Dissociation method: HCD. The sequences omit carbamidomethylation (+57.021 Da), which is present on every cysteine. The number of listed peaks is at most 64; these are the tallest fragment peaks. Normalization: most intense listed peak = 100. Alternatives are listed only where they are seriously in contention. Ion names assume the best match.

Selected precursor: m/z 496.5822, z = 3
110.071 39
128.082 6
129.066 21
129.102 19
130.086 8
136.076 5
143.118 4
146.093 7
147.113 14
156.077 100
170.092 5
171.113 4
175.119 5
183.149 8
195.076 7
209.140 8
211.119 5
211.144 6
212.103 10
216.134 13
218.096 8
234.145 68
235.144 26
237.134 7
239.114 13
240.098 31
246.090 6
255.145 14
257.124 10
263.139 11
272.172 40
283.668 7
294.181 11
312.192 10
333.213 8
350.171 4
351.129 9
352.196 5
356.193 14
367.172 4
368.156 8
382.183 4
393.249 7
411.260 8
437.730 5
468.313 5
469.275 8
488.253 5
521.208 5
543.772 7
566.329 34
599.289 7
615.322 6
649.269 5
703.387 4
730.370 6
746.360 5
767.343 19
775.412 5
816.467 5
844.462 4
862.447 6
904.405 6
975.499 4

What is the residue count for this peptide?
13 residues.

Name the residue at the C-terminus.
Histidine (H).

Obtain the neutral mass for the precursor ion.
Neutral mass: 1486.725 Da; formula: (m/z − 1.00728) × 3.

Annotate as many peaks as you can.
156.077 y1 +H
255.145 y2 +V
356.193 y3 +T
469.275 y4 +I
235.144 y4²⁺
566.329 y5 +P
283.668 y5²⁺
703.387 y6 +H
352.196 y6²⁺
437.730 y8²⁺ +GN
975.499 y9 +T
488.253 y9²⁺
257.124 b2 +QQ
237.134 y2-H2O
543.772 y10-NH3²⁺
239.114 b2-H2O
240.098 b2-NH3
367.172 b3-H2O
368.156 b3-NH3
767.343 b7-H2O
904.405 b8-H2O
183.149 int PI-CO
211.144 int PI
294.181 int PIT-H2O
312.192 int PIT
411.260 int PITV
110.071 imm H

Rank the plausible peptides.
QQQQTGNHPITVH [99%]

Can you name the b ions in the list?
b2.

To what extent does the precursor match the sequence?
Theory gives m/z 496.5832; the error is then -2.0 ppm.

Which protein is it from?
Receptor-type tyrosine-protein phosphatase epsilon (PTPRE, P23469), residues 617 to 629.